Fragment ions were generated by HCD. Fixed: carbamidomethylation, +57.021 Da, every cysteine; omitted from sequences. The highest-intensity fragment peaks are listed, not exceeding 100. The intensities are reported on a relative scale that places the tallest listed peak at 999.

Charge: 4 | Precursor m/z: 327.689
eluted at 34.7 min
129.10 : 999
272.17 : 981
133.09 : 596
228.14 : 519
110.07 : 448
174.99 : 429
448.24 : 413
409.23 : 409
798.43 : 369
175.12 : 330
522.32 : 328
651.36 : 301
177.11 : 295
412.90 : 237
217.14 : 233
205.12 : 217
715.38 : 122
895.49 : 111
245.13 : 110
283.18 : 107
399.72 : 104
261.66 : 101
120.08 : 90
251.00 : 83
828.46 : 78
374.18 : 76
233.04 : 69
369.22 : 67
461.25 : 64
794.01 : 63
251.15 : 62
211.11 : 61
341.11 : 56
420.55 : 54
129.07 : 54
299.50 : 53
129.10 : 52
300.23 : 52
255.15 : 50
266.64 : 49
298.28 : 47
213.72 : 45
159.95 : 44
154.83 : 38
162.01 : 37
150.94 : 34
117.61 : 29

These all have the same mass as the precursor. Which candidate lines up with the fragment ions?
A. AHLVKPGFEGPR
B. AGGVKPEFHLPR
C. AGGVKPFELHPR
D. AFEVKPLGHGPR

C

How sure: 0.99
Explained peaks: 175.12 -> y1 | 272.17 -> y2 | 409.23 -> y3 | 205.12 -> y3^2 | 522.32 -> y4 | 261.66 -> y4^2 | 651.36 -> y5 | 798.43 -> y6 | 399.72 -> y6^2 | 895.49 -> y7 | 448.24 -> y7^2 | 412.90 -> y11^3 | 129.07 -> b2 | 255.15 -> y2-NH3 | 217.14 -> int. PF-CO | 245.13 -> int. PF | 251.15 -> int. LH | 374.18 -> int. PFE | 110.07 -> immonium H | 120.08 -> immonium F